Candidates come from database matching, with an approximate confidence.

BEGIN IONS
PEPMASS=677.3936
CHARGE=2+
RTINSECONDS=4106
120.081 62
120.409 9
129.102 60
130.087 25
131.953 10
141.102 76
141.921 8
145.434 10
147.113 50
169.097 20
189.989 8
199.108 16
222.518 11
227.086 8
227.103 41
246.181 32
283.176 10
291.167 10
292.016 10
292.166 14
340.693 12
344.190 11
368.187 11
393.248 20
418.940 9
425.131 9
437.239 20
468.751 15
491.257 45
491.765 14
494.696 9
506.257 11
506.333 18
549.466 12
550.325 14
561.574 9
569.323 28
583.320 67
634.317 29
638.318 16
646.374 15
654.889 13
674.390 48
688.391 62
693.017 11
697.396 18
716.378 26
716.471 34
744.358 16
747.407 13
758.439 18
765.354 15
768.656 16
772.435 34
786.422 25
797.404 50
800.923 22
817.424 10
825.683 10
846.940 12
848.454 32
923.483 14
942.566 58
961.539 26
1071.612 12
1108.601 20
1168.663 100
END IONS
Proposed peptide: K(cam)PEPEPILFVK
Estimated probability: 0.60
Close rivals: (cam)-KPEPEPILFVK 0.25
The site of the modification is ambiguous.
Species: Trichoplusia ni; Neutral mass: 1352.773 Da
Peak annotations for the first candidate: 120.081 = F immonium | 129.102 = y_1-H2O+ | 130.087 = y_1-NH3+ | 147.113 = y_1+ | 246.181 = y_2+ | 283.176 = b_2+ | 368.187 = b_6++ | 393.248 = y_3+ | 437.239 = internal PEPI | 491.257 = b_4-H2O+ | 506.333 = y_4+ | 550.325 = internal PEPIL | 638.318 = b_5+ | 697.396 = internal PEPILF | 716.471 = y_6+ | 848.454 = b_7+ | 942.566 = y_8+ | 961.539 = b_8+ | 1071.612 = y_9+ | 1108.601 = b_9+ | 1168.663 = y_10+

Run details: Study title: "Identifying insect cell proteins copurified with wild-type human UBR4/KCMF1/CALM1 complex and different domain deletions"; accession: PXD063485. The sample was prepared from Trichoplusia ni. Cleaved with trypsin. Instrument and fragmentation method: Orbitrap Exploris 480, HCD.